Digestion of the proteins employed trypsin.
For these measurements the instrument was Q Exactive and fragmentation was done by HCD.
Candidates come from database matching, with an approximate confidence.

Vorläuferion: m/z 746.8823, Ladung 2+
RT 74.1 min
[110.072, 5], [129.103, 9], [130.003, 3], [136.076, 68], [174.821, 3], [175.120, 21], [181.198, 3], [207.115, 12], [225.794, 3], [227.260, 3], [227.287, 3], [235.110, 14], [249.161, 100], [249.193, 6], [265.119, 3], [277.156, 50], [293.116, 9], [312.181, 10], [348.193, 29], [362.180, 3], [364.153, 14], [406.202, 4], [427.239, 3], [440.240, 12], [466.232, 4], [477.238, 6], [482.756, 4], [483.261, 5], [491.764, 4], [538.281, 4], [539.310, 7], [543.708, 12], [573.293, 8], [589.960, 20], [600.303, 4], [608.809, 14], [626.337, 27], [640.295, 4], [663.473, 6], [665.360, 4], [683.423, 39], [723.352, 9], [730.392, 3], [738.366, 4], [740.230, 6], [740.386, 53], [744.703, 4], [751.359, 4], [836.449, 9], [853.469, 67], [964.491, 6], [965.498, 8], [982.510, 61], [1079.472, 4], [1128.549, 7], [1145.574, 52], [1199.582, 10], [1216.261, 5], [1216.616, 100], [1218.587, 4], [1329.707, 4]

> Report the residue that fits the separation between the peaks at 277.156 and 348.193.
Difference 71.037, in line with alanine (A) (residue mass 71.037).

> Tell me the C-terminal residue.
It is arginine (R).

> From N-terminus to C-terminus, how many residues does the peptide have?
Length: 12 residues.

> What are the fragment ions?
175.120: y1, 312.181: y2, 440.240: y3, 539.310: y4, 626.337: y5, 740.386: y6, 853.469: y7, 427.239: y7++, 982.510: y8, 491.764: y8++, 1145.574: y9, 573.293: y9++, 1216.616: y10, 608.809: y10++, 1329.707: y11, 665.360: y11++, 277.156: b2, 348.193: b3, 640.295: b5, 723.352: y6-NH3, 362.180: y6-NH3++, 836.449: y7-NH3, 964.491: y8-H2O, 965.498: y8-NH3, 482.756: y8-H2O++, 1128.549: y9-NH3, 1199.582: y10-NH3, 600.303: y10-NH3++, 249.161: a2, 738.366: prec-NH3++, 207.115: internal AY-CO, 235.110: internal AY, 265.119: internal YE-CO, 293.116: internal YE, 364.153: internal AYE, 406.202: internal YEL, 477.238: internal IAYE, 110.072: imm. H, 136.076: imm. Y, 483.261: y8-H2O++ 13C

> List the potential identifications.
YIAYELNSVQHR
Certainty: high
Lower-ranked matches: -

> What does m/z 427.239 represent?
The peak at m/z 427.239 is y7++: the last 7 residues (LNSVQHR), charge 2+.

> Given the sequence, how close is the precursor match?
The error is +2.0 ppm relative to the theoretical m/z of 746.8808.

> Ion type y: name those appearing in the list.
y1, y2, y3, y4, y5, y6, y7, y8, y9, y10 and y11.

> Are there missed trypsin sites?
Zero missed sites.